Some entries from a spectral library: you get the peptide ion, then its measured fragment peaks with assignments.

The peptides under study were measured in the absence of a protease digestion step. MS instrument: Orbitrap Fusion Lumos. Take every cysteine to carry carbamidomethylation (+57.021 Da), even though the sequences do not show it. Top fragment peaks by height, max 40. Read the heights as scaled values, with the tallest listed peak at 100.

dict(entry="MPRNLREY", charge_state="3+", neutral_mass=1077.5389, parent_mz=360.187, mz_values=np.array([102.055, 104.053, 110.071, 136.075, 182.081, 243.133, 251.149, 254.160, 293.112, 368.203, 383.718, 453.291, 467.222, 468.182, 473.259, 474.756, 481.287, 498.313, 531.287, 580.307, 595.365, 620.361, 637.386, 655.397, 670.361, 687.387, 694.350, 719.331, 721.410, 738.433, 749.404, 767.416, 784.439, 833.424, 850.449, 867.475, 888.455, 930.476, 947.502, 1001.515]), intensity_values=np.array([2, 12, 8, 11, 3, 2, 2, 3, 3, 2, 2, 4, 2, 2, 2, 2, 2, 2, 2, 2, 3, 11, 6, 13, 3, 2, 11, 2, 4, 5, 5, 8, 63, 12, 6, 7, 2, 11, 100, 2]), ion=["E immonium", "M immonium", "", "Y immonium", "y1", "", "", "internal-PR", "y2-H2O", "internal-PRN", "", "", "y3", "", "", "", "internal-PRNL", "", "", "y4", "", "", "internal-PRNLR", "", "", "", "y5", "", "", "", "", "", "", "y6-NH3", "y6", "", "", "y7-NH3", "y7", ""])
Estimated probability: 0.99

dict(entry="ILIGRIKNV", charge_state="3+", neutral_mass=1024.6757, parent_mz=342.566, mz_values=np.array([118.086, 129.102, 136.075, 161.002, 198.075, 199.180, 207.112, 215.102, 226.154, 227.174, 232.128, 310.186, 327.213, 357.248, 377.257, 440.296, 455.307, 457.324, 552.323, 568.391, 569.349, 570.333, 570.405, 587.360, 637.417, 641.408, 665.409, 669.402, 681.474, 682.433, 683.419, 686.428, 700.444, 754.493, 778.496, 782.485, 795.515, 796.504, 799.513, 813.526]), intensity_values=np.array([4, 10, 11, 5, 7, 52, 6, 8, 5, 6, 5, 7, 11, 9, 4, 10, 17, 8, 5, 29, 5, 13, 7, 23, 4, 5, 9, 20, 21, 5, 18, 100, 35, 14, 5, 13, 9, 15, 64, 10]), ion=["y1", "", "", "", "", "a2", "", "y2-NH3", "", "b2", "y2", "", "internal-IGR", "", "", "internal-LIGR", "internal-GRIK", "", "", "", "", "", "", "", "", "", "", "y6-NH3", "", "", "", "y6", "", "", "", "y7-NH3", "", "", "y7", ""])
Estimated probability: 0.99